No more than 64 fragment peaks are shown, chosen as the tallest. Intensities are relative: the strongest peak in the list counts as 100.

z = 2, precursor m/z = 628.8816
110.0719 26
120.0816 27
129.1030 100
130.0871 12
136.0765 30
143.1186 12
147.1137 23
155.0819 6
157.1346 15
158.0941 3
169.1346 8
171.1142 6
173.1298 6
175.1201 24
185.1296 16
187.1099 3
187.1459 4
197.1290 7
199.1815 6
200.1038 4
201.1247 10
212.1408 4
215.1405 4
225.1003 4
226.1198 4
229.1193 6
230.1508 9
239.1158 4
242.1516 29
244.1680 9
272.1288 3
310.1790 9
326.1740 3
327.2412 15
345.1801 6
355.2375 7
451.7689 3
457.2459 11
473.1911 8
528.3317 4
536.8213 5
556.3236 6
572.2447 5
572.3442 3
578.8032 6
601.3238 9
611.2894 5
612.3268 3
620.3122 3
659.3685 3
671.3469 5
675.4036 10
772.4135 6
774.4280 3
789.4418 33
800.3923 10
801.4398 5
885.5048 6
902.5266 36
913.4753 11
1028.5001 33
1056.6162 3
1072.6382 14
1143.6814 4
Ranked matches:
#1 LAGIINFQRPK (confidence 0.99)
Molecular formula: C58H97N17O14
Theoretical neutral mass: 1255.7401 Da
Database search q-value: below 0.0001
Source protein: 26S proteasome non-ATPase regulatory subunit 12 (PSMD12, O00232)
Taxon: Homo sapiens
Precursor neutral mass: 1255.749 Da
Peaks accounted for: imm F at 120.0816, y(1)-H2O+ at 129.1030, y(1)-NH3+ at 130.0871, y(1)+ at 147.1137, a(2)+ at 157.1346, b(2)+ at 185.1296, b(3)+ at 242.1516, y(2)+ at 244.1680, a(4)+ at 327.2412, b(4)+ at 355.2375, y(7)++ at 451.7689, y(4)+ at 528.3317, y(9)++ at 536.8213, y(10)++ at 572.3442, y(5)+ at 675.4036, y(6)-NH3+ at 772.4135, y(6)+ at 789.4418, y(7)-NH3+ at 885.5048, y(7)+ at 902.5266, y(9)+ at 1072.6382, y(10)+ at 1143.6814

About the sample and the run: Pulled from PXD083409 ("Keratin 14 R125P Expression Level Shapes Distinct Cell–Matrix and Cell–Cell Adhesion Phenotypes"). The specimen is from Homo sapiens. Recorded for this sample: material: integrin adhesion complexes from keratinocytes; time: 72 h culture; extract: DTBP-crosslinked integrin adhesion complex isolation, in-gel trypsin digestion. The peptides come from proteins digested with trypsin. Mass spectrometer used: Q Exactive HF.